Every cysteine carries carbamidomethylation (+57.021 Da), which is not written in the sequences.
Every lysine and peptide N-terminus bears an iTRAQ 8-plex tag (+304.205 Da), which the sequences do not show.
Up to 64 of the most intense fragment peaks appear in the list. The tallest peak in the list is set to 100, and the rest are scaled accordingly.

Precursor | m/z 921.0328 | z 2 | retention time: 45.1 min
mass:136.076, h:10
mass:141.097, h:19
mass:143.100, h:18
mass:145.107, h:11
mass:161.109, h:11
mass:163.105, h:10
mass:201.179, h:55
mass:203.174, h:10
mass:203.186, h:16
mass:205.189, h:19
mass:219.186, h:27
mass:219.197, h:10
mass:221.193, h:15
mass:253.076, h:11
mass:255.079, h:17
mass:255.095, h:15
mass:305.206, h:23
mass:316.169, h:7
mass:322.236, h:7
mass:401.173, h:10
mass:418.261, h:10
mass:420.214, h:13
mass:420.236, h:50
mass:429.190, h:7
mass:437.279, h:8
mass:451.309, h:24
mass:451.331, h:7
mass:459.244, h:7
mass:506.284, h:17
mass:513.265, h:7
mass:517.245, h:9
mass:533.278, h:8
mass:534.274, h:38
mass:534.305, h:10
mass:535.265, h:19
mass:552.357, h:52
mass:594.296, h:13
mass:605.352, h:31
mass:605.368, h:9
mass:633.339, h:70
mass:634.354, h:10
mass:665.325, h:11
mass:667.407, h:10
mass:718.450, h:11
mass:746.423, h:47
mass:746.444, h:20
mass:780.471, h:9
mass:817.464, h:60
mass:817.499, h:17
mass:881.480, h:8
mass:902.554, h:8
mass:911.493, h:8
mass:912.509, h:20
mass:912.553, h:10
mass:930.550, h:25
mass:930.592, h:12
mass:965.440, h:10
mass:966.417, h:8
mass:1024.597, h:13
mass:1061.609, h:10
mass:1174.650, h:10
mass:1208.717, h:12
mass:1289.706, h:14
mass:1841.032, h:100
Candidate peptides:
- DNVIAIMLDTK (secure)
PTMs: only the fixed ones; Share of listed intensity explained: 43%; Bond coverage: 10 of 10; Observed mass: 1840.051 Da; Order taken from the database: none
Peak labels:
mass:136.076, h:10, ann:n/a
mass:141.097, h:19, ann:n/a
mass:143.100, h:18, ann:n/a
mass:145.107, h:11, ann:n/a
mass:161.109, h:11, ann:n/a
mass:163.105, h:10, ann:n/a
mass:201.179, h:55, ann:n/a
mass:203.174, h:10, ann:n/a
mass:203.186, h:16, ann:n/a
mass:205.189, h:19, ann:n/a
mass:219.186, h:27, ann:n/a
mass:219.197, h:10, ann:n/a
mass:221.193, h:15, ann:n/a
mass:253.076, h:11, ann:n/a
mass:255.079, h:17, ann:n/a
mass:255.095, h:15, ann:n/a
mass:305.206, h:23, ann:n/a
mass:316.169, h:7, ann:int(AIM)
mass:322.236, h:7, ann:n/a
mass:401.173, h:10, ann:n/a
mass:418.261, h:10, ann:n/a
mass:420.214, h:13, ann:n/a
mass:420.236, h:50, ann:b1+
mass:429.190, h:7, ann:n/a
mass:437.279, h:8, ann:n/a
mass:451.309, h:24, ann:y1+
mass:451.331, h:7, ann:n/a
mass:459.244, h:7, ann:n/a
mass:506.284, h:17, ann:a2+
mass:513.265, h:7, ann:n/a
mass:517.245, h:9, ann:b2-NH3+
mass:533.278, h:8, ann:n/a
mass:534.274, h:38, ann:b2+
mass:534.305, h:10, ann:n/a
mass:535.265, h:19, ann:n/a
mass:552.357, h:52, ann:y2+
mass:594.296, h:13, ann:n/a
mass:605.352, h:31, ann:a3+
mass:605.368, h:9, ann:n/a
mass:633.339, h:70, ann:b3+
mass:634.354, h:10, ann:n/a
mass:665.325, h:11, ann:n/a
mass:667.407, h:10, ann:n/a
mass:718.450, h:11, ann:n/a
mass:746.423, h:47, ann:n/a
mass:746.444, h:20, ann:b4+
mass:780.471, h:9, ann:y4+
mass:817.464, h:60, ann:b5+
mass:817.499, h:17, ann:n/a
mass:881.480, h:8, ann:n/a
mass:902.554, h:8, ann:a6+
mass:911.493, h:8, ann:y5+
mass:912.509, h:20, ann:parent-NH3++
mass:912.553, h:10, ann:b6-H2O+
mass:930.550, h:25, ann:b6+
mass:930.592, h:12, ann:n/a
mass:965.440, h:10, ann:n/a
mass:966.417, h:8, ann:n/a
mass:1024.597, h:13, ann:y6+
mass:1061.609, h:10, ann:b7+
mass:1174.650, h:10, ann:b8+
mass:1208.717, h:12, ann:y8+
mass:1289.706, h:14, ann:b9+
mass:1841.032, h:100, ann:n/a

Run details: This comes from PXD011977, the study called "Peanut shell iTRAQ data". Origin (species): Arachis hypogaea. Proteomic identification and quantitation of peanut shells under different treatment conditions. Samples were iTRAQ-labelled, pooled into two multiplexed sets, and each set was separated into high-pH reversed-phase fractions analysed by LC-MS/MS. Experimental condition: run type: fraction series; material: shell; extract: high-pH reversed-phase peptide fraction; itraq channels: mixed treatment conditions. The digest was prepared with trypsin. Spectra from TripleTOF 5600.